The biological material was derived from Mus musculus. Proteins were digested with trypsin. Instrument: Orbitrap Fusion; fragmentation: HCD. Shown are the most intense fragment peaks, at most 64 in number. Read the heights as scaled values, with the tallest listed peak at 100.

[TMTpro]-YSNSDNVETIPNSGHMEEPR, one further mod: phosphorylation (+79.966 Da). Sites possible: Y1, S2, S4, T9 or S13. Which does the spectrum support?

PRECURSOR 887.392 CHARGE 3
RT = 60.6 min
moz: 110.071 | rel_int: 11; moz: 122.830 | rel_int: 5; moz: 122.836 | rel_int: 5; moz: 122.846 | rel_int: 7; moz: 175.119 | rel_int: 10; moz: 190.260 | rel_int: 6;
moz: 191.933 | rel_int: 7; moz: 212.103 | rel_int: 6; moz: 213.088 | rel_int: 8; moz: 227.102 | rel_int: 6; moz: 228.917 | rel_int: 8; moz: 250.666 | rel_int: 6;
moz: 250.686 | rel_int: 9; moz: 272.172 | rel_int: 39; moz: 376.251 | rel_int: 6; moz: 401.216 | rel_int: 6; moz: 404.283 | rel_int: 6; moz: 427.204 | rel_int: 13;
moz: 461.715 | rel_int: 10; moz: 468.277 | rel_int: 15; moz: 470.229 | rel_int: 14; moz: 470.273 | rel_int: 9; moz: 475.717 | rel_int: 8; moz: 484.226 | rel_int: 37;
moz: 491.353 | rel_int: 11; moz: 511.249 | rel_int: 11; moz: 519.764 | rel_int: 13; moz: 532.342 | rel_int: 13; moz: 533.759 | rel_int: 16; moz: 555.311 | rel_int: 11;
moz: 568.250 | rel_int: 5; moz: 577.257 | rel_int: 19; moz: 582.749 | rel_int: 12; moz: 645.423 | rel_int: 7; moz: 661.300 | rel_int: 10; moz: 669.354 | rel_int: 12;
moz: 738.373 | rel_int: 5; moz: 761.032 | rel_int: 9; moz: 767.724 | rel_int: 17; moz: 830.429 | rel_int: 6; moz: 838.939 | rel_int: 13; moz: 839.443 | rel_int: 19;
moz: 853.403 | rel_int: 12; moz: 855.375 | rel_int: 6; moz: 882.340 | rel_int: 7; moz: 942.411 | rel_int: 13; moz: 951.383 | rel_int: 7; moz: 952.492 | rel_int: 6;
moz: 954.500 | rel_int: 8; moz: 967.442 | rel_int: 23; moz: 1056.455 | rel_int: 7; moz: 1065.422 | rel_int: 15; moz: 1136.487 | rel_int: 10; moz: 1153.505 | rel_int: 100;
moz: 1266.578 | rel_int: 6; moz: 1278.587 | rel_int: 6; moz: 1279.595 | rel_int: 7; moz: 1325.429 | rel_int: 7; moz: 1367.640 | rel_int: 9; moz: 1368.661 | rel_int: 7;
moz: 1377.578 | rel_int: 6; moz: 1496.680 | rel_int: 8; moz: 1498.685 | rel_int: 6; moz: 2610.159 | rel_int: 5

The modification is located at S4, i.e. [TMTpro]-YSNS[Phospho]DNVETIPNSGHMEEPR. S4 accounts for b2 at 555.311 and b3 at 669.354, which S2 cannot do. Judged by b1 at 468.277, b2 at 555.311 and b3 at 669.354, the fit is to S4 and not to Y1. Ion(s) b6 at 1065.422, y12 at 1367.640 and y13 at 1496.680: match for S4, no match for T9.

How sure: almost certain, 99%
Peak identities: imm(H) at 110.071 | y1 at 175.119 | int(PN) at 212.103 | int(EP) at 227.102 | y2 at 272.172 | y3 at 401.216 | b1 at 468.277 | b2 at 555.311 | y10-H2O++ at 568.250 | y10++ at 577.257 | y5 at 661.300 | b3 at 669.354 | b4-H3PO4 at 738.373 | b5-H3PO4 at 853.403 | y7 at 855.375 | y8 at 942.411 | b5 at 951.383 | b6-H3PO4 at 967.442 | y9 at 1056.455 | b6 at 1065.422 | y10-NH3 at 1136.487 | y10 at 1153.505 | y12 at 1367.640 | y13 at 1496.680